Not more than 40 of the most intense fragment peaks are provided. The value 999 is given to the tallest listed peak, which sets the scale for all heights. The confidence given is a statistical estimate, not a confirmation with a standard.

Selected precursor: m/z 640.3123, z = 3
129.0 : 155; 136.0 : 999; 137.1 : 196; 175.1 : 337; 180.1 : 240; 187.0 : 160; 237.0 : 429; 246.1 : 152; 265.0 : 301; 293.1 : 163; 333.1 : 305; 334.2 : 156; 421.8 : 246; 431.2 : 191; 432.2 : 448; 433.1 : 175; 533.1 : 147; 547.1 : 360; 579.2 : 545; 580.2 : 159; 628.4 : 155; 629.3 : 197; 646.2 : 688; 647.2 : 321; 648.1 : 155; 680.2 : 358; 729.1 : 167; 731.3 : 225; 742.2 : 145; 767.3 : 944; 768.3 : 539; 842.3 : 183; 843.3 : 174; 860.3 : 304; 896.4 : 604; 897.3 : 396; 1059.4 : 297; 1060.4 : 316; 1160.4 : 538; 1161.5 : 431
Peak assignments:
ion	m/z
Imm-Y	136.0
y1	175.1
y2	246.1
y3	333.1
b8-H2O²⁺	421.8
b8²⁺	431.2
y4	432.2
b5	547.1
y5	579.2
y5 iso1	580.2
y11-H2O²⁺	628.4
b6-NH3 or y11-NH3²⁺	629.3
b6	646.2
b6 iso1	647.2
y6	680.2
a7	731.3
b7-NH3	742.2
y7	767.3
y7 iso1	768.3
b8-H2O	842.3
b8	860.3
y8	896.4
y8 iso1	897.3
y9	1059.4
y10	1160.4
y10 iso1	1161.5
Proposed peptides:
1. LM(ox)DGNVITYESTFVSAR - 99%
Elemental formula: C83H131N21O29S | Theoretical neutral mass: 1917.9142 Da | Bonds covered: 12 of 16 | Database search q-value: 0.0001 | Source protein: Zona pellucida sperm-binding protein 4 (zp4.L, Q05AT7) | Position in protein: 243-259 | Protein's organism: Xenopus laevis | Order not fixed by the main ion series: L1-N5

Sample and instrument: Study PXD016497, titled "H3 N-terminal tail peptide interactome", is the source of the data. The sample is from Xenopus laevis. Enzyme: trypsin. Data were collected with HCD fragmentation on Orbitrap Fusion. The fragment scans are low resolution (about ±0.5 m/z).